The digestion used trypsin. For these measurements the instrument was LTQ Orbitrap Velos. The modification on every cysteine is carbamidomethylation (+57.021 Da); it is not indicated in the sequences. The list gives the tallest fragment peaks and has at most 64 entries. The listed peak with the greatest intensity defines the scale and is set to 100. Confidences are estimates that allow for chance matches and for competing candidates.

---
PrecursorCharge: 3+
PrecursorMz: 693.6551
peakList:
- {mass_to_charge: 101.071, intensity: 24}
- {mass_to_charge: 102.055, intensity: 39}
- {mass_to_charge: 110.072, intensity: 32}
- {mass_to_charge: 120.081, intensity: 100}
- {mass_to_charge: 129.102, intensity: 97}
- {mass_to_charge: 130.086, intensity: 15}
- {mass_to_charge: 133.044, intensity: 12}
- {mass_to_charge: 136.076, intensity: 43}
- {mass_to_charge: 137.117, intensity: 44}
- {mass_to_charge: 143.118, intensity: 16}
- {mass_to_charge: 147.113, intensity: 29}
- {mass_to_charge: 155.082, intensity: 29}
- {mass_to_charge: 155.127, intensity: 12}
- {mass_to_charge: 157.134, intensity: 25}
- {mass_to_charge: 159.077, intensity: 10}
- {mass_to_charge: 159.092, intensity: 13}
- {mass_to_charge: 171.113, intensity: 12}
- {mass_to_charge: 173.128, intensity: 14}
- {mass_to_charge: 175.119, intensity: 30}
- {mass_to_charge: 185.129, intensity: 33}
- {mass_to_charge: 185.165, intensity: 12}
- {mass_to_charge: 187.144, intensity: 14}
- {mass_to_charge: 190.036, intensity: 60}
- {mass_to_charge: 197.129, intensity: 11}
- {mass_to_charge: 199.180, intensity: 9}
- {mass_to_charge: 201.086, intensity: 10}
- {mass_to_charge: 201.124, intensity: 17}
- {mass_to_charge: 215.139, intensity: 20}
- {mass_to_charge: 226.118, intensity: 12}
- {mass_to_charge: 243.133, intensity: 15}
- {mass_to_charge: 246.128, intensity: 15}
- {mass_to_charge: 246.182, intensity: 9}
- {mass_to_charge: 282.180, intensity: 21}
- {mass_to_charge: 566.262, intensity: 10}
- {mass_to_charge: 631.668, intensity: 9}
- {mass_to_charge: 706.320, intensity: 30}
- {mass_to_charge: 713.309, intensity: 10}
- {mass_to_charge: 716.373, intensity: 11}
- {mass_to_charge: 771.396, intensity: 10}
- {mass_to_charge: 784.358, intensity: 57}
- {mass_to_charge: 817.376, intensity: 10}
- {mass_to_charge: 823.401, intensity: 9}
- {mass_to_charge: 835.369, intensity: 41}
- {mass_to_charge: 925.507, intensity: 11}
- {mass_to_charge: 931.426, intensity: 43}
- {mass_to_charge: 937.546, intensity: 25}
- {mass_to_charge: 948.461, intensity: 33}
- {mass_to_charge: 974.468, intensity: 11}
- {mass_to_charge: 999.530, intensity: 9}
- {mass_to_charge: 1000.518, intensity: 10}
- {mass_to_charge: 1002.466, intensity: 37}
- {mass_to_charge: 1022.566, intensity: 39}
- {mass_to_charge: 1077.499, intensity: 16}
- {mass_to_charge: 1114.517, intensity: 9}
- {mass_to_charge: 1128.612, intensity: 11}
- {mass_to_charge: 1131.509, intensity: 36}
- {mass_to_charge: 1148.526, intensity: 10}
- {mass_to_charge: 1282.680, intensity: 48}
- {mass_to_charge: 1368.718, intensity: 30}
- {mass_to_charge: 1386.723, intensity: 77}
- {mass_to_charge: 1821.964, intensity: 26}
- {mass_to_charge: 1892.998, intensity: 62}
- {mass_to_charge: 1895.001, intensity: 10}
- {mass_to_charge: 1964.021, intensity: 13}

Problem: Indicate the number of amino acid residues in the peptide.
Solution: Length: 19 residues.

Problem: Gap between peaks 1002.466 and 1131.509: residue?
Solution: The separation is 129.043, consistent with glutamate (E) at residue mass 129.043.

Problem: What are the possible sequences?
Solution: EGRPSGEAFAELESEEDVK (99%)

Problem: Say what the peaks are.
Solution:
- 147.113: y1
- 246.182: y2
- 706.320: y6
- 835.369: y7
- 948.461: y8
- 1077.499: y9
- 1148.526: y10
- 784.358: b8
- 931.426: b9
- 1002.466: b10
- 1131.509: b11
- 566.262: b11++
- 129.102: y1-H2O
- 130.086: y1-NH3
- 102.055: a1
- 159.077: a2
- 974.468: a10
- 120.081: Imm-F

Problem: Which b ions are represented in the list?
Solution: b8, b9, b10 and b11.

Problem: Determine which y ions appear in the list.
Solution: y1, y2, y6, y7, y8, y9 and y10.

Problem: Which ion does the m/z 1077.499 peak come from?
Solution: m/z 1077.499, ion y9, the last 9 residues (ELESEEDVK), charge 1+.

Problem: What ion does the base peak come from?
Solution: m/z 120.081 is assigned as Imm-F, that is, the immonium ion of phenylalanine.